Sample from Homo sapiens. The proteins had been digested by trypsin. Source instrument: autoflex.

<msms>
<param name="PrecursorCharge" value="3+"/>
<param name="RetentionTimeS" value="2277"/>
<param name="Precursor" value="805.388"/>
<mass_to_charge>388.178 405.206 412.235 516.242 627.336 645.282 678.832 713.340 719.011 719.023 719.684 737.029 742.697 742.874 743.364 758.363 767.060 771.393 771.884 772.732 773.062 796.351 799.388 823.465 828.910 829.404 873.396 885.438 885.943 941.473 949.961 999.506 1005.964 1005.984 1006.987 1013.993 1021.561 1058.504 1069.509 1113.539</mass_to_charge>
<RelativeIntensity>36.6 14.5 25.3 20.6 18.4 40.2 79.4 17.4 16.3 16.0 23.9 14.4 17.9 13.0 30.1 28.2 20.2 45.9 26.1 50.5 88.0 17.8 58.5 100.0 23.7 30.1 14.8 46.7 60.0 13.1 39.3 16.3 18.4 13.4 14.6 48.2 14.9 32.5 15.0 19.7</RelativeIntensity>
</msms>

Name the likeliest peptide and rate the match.
STAQQELDGKPAS(+79.97)PTPVIVASHT [0.98]

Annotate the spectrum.
388.178  b4
412.235  y8^2
516.242  b5
627.336  y6
645.282  b6
678.832  y13^2
742.697  y21^3
742.874  y14^2
758.363  b7
771.393  y15^2
772.732  parent-H3PO4^3
773.062  parent-H3PO4^3+i
796.351  b15^2
799.388  parent-H2O^3
823.465  y8
828.910  y16^2
829.404  y16^2+i
873.396  b8
885.438  y17^2
885.943  y17^2+i
949.961  y18^2
1013.993  y19^2
1021.561  y10
1058.504  b10
1069.509  y20-NH3^2
1113.539  y21^2